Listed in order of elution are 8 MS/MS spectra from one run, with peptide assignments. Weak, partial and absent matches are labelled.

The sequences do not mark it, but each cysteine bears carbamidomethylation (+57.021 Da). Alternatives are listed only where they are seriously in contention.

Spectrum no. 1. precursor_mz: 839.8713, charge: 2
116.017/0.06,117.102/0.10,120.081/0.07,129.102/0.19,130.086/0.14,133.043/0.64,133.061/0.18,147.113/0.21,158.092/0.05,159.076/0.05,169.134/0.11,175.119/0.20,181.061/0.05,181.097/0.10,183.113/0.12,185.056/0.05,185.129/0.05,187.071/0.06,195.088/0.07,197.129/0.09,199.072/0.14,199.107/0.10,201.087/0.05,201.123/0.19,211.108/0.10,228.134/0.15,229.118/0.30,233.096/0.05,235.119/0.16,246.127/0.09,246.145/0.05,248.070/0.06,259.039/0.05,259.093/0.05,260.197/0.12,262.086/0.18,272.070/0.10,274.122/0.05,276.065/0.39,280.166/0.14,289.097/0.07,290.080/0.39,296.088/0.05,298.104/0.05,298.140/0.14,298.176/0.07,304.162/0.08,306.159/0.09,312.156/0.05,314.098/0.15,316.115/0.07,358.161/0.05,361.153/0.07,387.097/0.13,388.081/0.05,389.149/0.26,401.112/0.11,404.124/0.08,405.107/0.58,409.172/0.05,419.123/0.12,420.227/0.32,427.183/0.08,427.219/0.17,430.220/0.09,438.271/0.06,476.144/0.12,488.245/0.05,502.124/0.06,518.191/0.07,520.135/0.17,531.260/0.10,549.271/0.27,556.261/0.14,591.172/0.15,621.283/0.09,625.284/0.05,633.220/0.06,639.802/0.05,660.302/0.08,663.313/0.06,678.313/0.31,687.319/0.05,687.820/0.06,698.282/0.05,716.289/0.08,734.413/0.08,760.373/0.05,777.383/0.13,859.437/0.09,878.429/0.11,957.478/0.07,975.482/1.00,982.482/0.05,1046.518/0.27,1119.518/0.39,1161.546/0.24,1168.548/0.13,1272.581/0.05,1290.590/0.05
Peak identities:
y1	147.113
y2	260.197
y3	420.227
y4	549.271
y5	678.313
y6	777.383
y7	878.429
y8	975.482
y8^2	488.245
y9	1046.518
y10	1161.546
y11	1290.590
b2	229.118
b3	389.149
b4	518.191
b5	633.220
y1-18	129.102
y1-17	130.086
y4-18	531.260
y5-18	660.302
y8-18	957.478
y11-18	1272.581
b2-18	211.108
a2	201.123
a3	361.153
int(PTV-18)	280.166
int(PTV)	298.176
int(Q(+0.98)DA)	316.115
int(VEE)	358.161
int(EEC-18)	401.112
int(DCQ(+0.98))	405.107
int(EEC)	419.123
int(PTVE)	427.219
int(CQ(+0.98)DA)	476.144
int(DCQ(+0.98)D)	520.135
int(PTVEE)	556.261
int(PTVEEC)	716.289
imm. C(cam)	133.043
Sequence: IDCQ(+0.98)DAPTVEECIK, probability 99%
PTMs: deamidation on Q4
Precursor error: +3.2 ppm

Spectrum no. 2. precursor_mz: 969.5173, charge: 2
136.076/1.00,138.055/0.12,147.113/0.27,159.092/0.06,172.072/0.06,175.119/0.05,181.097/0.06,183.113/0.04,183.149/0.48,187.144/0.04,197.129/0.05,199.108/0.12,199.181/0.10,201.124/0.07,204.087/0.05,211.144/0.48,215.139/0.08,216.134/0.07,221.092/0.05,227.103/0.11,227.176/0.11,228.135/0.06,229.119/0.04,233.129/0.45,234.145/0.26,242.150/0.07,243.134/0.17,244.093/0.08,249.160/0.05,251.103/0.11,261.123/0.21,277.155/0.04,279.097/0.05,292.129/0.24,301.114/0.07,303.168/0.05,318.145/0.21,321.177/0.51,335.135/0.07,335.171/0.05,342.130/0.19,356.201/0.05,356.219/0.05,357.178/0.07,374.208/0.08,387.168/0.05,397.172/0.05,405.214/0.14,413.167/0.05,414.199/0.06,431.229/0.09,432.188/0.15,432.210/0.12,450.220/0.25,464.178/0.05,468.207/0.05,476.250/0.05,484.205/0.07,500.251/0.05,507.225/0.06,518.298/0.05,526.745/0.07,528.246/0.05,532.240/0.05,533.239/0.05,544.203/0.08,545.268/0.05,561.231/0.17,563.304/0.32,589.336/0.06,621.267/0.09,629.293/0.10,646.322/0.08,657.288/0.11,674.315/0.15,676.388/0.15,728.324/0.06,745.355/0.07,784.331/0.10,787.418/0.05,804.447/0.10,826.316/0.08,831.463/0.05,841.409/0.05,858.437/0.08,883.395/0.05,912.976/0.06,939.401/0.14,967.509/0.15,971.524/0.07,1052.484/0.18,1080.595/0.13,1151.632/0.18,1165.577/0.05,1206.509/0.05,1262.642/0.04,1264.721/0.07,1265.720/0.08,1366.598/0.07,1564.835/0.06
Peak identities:
y1	147.113
y2	234.145
y3	321.177
y4	450.220
y5	563.304
y6	676.388
y7	804.447
y8	967.509
y9	1080.595
y10	1151.632
y11	1264.721
y14	1564.835
y16^2	912.976
b2	211.144
b3	374.208
b4	431.229
b5	545.268
b6	674.315
b8	858.437
b9	971.524
b11	1262.642
y2-18	216.134
y3-18	303.168
y4-18	432.210
y7-17	787.418
b3-18	356.201
b5-17	528.246
b6-17	657.288
b8-17	841.409
a2	183.149
a6	646.322
int(GN)	172.072
int(IL-28)	199.181
int(Q(+0.98)L-28)	215.139
int(YG)	221.092
int(IL)	227.176
int(PY-28)	233.129
int(QI)	242.150
int(Q(+0.98)L)	243.134
int(NQ(+0.98))	244.093
int(LY-28)	249.160
int(PY)	261.123
int(LY)	277.155
int(YQ)	292.129
int(GNQ(+0.98))	301.114
int(PYG)	318.145
int(YGN)	335.135
int(ILE)	356.219
int(NQ(+0.98)L)	357.178
int(LYQ)	405.214
int(GNQ(+0.98)L)	414.199
int(PYGN)	432.188
int(YGNQ(+0.98))	464.178
int(ALYQ)	476.250
int(LYQI)	518.298
int(PYGNQ(+0.98))	561.231
imm. Y	136.076
y11 iso1	1265.720
Sequence: LPYGNQ(+0.98)LALYQILESSK, probability 90% or LPYGN(+0.98)QLALYQILESSK, probability 5%
The doubt is over which residue is modified.
PTMs: deamidation on Q6
Precursor error: +2.8 ppm

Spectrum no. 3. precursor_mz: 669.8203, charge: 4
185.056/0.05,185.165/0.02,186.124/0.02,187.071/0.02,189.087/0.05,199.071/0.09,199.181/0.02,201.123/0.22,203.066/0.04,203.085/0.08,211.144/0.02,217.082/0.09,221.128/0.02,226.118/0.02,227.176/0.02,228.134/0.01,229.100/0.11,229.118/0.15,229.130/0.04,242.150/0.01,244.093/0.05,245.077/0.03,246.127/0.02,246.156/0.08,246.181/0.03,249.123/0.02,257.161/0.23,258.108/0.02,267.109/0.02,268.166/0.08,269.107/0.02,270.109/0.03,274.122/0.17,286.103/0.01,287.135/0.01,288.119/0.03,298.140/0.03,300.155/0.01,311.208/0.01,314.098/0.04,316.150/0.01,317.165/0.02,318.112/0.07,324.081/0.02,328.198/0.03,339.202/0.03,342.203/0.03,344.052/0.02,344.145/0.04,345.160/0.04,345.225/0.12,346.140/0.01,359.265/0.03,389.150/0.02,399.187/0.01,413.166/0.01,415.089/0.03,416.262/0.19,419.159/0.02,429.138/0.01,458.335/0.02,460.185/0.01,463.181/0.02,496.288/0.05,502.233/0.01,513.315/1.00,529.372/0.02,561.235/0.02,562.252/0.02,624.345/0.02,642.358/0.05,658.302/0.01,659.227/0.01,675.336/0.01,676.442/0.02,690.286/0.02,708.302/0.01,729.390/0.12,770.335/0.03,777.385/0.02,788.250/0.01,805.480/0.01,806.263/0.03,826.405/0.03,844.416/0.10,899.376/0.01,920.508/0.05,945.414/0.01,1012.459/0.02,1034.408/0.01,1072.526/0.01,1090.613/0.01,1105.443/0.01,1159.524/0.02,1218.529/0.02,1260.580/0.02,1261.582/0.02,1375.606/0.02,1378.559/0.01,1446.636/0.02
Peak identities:
y2	246.156
y3	345.225
y4	416.262
y5	513.315
y5^2	257.161
y6	642.358
y7	729.390
y8	844.416
y10	1072.526
b3	274.122
b4	345.160
b5	460.185
b6	561.235
b7	708.302
b11	1218.529
b12	1378.559
y2-17	229.130
y3-17	328.198
y5-17	496.288
y6-18	624.345
y8-18	826.405
b7-18	690.286
a3	246.127
a4	317.165
int(DS-18)	185.056
int(AD)	187.071
int(DT-28)	189.087
int(DT-18)	199.071
int(LL-28)	199.181
int(LD-28)	201.123
int(DS)	203.066
int(AM)	203.085
int(DT)	217.082
int(TF-28)	221.128
int(LL)	227.176
int(LD)	229.118
int(AVA)	242.150
int(TF)	249.123
int(EH)	267.109
int(PAV)	268.166
int(HM)	269.107
int(ADT-18)	270.109
int(ADT)	288.119
int(EPA)	298.140
int(IDS)	316.150
int(MAD)	318.112
int(PAVA)	339.202
int(LLD)	342.203
int(DID)	344.145
int(AMAD)	389.150
int(MADT)	419.159
int(HMC)	429.138
int(CLLD)	502.233
Sequence: AAMADTFLEHMCLLDIDSEPAVAR, probability 99%
PTMs: only the fixed ones
Precursor error: +4.8 ppm

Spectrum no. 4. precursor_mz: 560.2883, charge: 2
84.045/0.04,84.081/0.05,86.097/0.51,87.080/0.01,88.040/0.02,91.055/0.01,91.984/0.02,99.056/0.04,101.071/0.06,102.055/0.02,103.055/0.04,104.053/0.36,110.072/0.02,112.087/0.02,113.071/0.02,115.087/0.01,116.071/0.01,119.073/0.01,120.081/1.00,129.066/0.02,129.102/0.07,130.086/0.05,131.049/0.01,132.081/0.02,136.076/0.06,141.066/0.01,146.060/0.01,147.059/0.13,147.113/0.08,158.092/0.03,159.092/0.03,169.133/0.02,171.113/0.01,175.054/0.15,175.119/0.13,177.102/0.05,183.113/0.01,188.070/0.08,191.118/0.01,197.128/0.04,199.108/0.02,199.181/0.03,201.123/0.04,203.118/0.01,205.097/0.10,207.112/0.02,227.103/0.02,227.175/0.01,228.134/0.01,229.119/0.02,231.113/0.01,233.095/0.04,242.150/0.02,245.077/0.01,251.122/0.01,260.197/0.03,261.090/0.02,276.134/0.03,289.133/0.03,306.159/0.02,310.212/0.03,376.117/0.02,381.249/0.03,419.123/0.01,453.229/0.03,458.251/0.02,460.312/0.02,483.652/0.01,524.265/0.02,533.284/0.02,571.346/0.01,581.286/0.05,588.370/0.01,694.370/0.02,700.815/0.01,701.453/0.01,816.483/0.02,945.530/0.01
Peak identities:
y1	147.113
y2	260.197
y4	460.312
y5	588.370
y6	701.453
y7	816.483
y8	945.530
b1	175.054
b3	419.123
y1-18	129.102
y1-17	130.086
y5-17	571.346
a1	147.059
imm. E-18	84.045
imm. K-17	84.081
imm. L/I	86.097
imm. D	88.040
imm. Q	101.071
imm. E	102.055
imm. M	104.053
Sequence: (+43.01)-MEDLQSLLK, probability 75% or anything else, probability 25%

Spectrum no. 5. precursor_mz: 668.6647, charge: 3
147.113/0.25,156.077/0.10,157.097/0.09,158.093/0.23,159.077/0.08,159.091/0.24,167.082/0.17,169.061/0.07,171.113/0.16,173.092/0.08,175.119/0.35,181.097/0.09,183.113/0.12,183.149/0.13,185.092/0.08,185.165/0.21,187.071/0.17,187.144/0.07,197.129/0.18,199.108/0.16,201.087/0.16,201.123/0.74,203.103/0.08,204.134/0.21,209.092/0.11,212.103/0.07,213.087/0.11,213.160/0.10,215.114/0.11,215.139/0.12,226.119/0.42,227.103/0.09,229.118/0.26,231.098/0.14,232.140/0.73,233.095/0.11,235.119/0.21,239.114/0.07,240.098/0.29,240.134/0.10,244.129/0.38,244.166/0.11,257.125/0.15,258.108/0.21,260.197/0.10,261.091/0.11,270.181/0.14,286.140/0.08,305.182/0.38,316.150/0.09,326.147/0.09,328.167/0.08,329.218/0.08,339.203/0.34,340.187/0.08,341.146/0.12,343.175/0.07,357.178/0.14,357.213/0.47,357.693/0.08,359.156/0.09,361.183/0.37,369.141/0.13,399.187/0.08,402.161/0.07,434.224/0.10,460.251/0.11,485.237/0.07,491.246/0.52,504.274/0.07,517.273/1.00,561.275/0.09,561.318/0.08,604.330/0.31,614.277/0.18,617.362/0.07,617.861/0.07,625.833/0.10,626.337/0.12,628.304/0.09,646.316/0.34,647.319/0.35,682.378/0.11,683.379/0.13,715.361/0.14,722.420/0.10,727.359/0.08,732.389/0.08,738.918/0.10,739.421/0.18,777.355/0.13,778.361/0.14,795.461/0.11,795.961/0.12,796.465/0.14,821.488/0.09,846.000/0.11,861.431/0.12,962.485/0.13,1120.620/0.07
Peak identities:
y1	147.113
y2	204.134
y3	305.182
y4	434.224
y5	491.246
y6	604.330
y7	732.389
y8	861.431
y9	962.485
b2	229.118
b3	357.178
b4	485.237
b5	614.277
b6	727.359
y7-17	715.361
y7-18^2	357.693
a2	201.123
int(ISD)	316.150
int(TEQ-18)	341.146
int(TEQ)	359.156
Sequence: N(+0.98)LQQEISDLTEQIGETGK, probability 95%
PTMs: deamidation on N1
Precursor error: +1.4 ppm

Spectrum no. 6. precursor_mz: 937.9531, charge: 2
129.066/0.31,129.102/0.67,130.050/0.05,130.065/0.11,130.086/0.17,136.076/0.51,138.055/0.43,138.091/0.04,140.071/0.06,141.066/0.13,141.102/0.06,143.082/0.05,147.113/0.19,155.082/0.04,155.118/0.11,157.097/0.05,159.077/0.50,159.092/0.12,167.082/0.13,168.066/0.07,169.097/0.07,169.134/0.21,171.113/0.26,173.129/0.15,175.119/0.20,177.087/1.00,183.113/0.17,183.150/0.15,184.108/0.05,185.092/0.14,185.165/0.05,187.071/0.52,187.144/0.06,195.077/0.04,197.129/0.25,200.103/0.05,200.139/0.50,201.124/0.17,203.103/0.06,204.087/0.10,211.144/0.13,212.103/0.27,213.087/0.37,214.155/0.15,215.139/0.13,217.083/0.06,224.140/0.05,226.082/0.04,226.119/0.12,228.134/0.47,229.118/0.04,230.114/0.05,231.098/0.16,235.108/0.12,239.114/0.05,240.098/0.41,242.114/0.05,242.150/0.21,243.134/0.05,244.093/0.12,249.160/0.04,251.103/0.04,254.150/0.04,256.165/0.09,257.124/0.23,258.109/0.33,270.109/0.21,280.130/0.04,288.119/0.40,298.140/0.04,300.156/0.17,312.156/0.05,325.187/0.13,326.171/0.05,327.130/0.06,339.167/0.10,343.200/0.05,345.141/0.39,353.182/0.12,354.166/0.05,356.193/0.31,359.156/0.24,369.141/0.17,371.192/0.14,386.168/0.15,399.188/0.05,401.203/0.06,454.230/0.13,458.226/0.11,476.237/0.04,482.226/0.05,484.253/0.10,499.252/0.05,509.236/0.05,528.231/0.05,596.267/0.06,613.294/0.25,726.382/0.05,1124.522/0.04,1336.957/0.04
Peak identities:
y2	177.087
y5	476.237
b2	228.134
b3	356.193
b4	484.253
b5	613.294
b6	726.382
y2-18	159.077
y3-18	288.119
y4-18	345.141
y5-18	458.226
b3-17	339.167
b5-17	596.267
a2	200.139
int(IGE)	300.156
int(QEI-18)	353.182
int(TEQ)	359.156
int(QEI)	371.192
int(QQE)	386.168
int(IGET)	401.203
int(LQQE)	499.252
Sequence: NLQQEISDLTEQIGETG, probability 90%
PTMs: none
Precursor error: +0.6 ppm

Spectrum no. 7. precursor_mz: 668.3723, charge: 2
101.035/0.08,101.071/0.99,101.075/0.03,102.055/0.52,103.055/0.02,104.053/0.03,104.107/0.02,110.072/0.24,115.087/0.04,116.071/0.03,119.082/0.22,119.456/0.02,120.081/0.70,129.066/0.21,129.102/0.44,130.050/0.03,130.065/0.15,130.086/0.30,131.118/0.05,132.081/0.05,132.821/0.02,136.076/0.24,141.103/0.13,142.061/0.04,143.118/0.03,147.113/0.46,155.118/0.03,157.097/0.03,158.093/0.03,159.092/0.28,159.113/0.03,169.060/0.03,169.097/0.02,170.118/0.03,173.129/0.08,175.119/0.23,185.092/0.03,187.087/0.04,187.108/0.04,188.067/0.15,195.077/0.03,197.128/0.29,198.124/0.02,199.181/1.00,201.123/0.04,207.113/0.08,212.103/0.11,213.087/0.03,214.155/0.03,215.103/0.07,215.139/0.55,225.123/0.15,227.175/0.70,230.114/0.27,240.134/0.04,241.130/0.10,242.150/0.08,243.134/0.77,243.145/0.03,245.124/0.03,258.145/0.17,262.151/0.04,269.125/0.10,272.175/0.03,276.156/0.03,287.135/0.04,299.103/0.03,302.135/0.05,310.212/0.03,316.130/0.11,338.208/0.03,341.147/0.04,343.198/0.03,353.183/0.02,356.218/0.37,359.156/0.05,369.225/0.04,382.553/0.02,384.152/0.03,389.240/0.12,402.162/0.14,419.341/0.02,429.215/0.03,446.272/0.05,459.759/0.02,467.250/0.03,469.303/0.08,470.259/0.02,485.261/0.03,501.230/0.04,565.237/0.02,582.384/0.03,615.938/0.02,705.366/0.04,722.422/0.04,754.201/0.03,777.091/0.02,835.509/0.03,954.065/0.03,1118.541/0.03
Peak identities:
y1	175.119
y2	262.151
y4	446.272
y6	722.422
y7	835.509
b1	101.035
b2	188.067
b3	287.135
b4	402.162
b5	501.230
y1-17	158.093
y2-17	245.124
b3-18	269.125
b4-18	384.152
imm. Y	136.076
Sequence: (+43.01)-GSVDVIYLALSR, probability 20% or (+43.01)-GSVDVLYLALSR, probability 20% or anything else, probability 60%
I/L variants: identical fragment masses.

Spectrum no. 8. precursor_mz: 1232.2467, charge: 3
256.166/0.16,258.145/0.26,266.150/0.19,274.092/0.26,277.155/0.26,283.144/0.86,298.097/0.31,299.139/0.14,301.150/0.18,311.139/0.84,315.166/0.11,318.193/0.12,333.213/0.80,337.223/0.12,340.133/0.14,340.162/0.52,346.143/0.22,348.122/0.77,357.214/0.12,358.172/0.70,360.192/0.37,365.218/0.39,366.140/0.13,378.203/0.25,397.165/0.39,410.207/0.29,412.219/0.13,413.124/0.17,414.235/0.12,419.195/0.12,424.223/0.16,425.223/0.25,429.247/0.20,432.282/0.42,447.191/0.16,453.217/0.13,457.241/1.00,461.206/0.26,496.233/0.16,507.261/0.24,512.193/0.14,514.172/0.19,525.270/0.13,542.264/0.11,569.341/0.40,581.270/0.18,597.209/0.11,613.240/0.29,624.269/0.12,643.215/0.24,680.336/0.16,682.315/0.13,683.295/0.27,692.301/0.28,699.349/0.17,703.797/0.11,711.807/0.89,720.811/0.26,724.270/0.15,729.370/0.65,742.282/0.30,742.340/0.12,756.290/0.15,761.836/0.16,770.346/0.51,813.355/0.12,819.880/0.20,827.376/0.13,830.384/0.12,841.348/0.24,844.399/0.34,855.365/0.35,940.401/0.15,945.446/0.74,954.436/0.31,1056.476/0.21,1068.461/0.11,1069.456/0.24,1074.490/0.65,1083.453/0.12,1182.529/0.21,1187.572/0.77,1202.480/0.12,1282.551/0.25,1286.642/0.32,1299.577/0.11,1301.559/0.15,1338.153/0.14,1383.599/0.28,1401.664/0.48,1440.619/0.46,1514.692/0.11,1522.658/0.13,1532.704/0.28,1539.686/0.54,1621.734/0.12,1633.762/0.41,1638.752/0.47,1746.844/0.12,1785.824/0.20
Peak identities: -
Sequence: no peptide assigned

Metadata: Cultures in LB with 2% salt (LBs20) at 25°C harvested at several OD600 values or grown in M9va with salmon serum; pellet and secretome separated, bead homogenization, TCA precipitation, trypsin digestion, nanoLC-MS/MS on Ultimate 3000 with Q Exactive. The sample: organism: Vibrio anguillarum. For digestion, trypsin was used. Fragmentation was carried out by HCD, with Q Exactive as the instrument.